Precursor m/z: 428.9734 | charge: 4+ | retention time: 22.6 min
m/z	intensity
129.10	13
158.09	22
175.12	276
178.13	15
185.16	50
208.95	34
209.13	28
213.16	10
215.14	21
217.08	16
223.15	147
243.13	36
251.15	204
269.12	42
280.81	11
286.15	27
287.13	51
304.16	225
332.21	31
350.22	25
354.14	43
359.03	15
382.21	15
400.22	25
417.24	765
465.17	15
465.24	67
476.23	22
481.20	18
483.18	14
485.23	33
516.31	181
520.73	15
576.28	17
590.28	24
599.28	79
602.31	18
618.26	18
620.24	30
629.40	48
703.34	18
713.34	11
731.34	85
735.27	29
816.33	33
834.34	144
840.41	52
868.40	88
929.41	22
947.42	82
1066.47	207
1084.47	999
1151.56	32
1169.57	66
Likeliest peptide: HLVDHEHTDLVIER, 99%
Modifications: none
Molecular formula: C74H117N23O24
Precursor mass error: +0.2 ppm
From protein: HAD-like protein (SMACR_06527, A0A8S8ZGS7)
Organism: Sordaria macrospora
Peak assignments: 158.09: y1-NH3; 175.12: y1; 185.16: int LV-CO; 209.13: y3++; 213.16: int LV; 215.14: int IE-CO; 217.08: int TD; 223.15: a2; 243.13: int IE; 251.15: b2; 286.15: y2-H2O; 287.13: y2-NH3; 304.16: y2; 332.21: b3-H2O; 350.22: b3; 354.14: int HTD; 400.22: y3-NH3; 417.24: y3; 465.24: b4; 476.23: b8-H2O++; 481.20: int VDHE; 483.18: int EHTD; 485.23: b8++; 516.31: y4; 590.28: b10-H2O++; 599.28: b10++; 602.31: b5; 629.40: y5; 713.34: b6-H2O; 731.34: b6; 840.41: a7; 868.40: b7; 1066.47: b9-H2O; 1084.47: b9

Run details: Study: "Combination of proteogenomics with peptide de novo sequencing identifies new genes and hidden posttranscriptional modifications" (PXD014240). Organism: Sordaria macrospora. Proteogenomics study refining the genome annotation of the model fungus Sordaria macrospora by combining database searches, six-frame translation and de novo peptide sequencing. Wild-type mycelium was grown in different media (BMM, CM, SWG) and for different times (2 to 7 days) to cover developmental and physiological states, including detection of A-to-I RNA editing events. Sample details: strain: R19027 (wild type); genotype: wild type; genome: PRJNA391581; material: mycelium; time: 7 days; medium: BMM liquid medium; method: trypsin digestion, pH 8. The digestion used trypsin.